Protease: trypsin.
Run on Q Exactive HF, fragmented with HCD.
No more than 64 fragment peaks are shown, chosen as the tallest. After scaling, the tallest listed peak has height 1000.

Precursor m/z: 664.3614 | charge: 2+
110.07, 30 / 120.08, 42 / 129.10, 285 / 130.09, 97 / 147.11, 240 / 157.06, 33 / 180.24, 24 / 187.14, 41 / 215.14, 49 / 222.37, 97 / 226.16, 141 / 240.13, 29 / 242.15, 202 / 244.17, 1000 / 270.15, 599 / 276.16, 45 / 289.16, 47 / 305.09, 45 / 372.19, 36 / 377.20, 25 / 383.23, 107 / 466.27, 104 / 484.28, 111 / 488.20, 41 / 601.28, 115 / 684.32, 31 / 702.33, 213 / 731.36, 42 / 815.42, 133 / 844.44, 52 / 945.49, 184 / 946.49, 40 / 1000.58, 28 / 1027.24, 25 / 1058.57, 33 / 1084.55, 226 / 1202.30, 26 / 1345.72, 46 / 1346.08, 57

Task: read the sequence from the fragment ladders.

Neutral mass 1326.708 Da (precursor m/z 664.3614, 2+).

Reading from the C-terminal end, the y series starts at water plus a proton (19.018):
y1 147.11: +128.09 = K
y2 244.17: +97.06 = P
y(n) 731.36: +487.19 = a gap, not read here
y(n) 844.44: +113.08 = L/I
y(n) 945.49: +101.05 = T
y(n) 1058.57: +113.08 = L/I
From the last y ion to the intact peptide (MH+): 269.15 = a gap, not read here

For the b series, read from the N-terminus and start from a proton (1.007):
b1 157.06: +156.05 = Q with the terminal +27.99
b2 270.15: +113.09 = L/I
b3 383.23: +113.08 = L/I
b4 484.28: +101.05 = T
b(n) 1084.55: +600.27 = a gap, not read here
End of the b ladder to MH+ - H2O: 225.15 = a mass that would fit K + P

That gives (fo)-QLLTL<487.19>PK; these steps do not settle the rest. Each L may be isoleucine.

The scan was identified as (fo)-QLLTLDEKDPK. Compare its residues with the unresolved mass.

- DEKD: calculated 487.191, observed 487.19
Its calculated mass is 1326.703 Da, and the precursor gives 1326.708.

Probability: 90%
Matched peaks: y1 147.11; y2 244.17; y6 731.36; y7 844.44; y8 945.49; y9 1058.57; b1 157.06; b2 270.15; b3 383.23; b4 484.28; b9 1084.55; y1-H2O 129.10; y1-NH3 130.09; y2-H2O 226.16; b4-H2O 466.27; a2 242.15; int LT-CO 187.14; int LT 215.14; int DEKD 488.20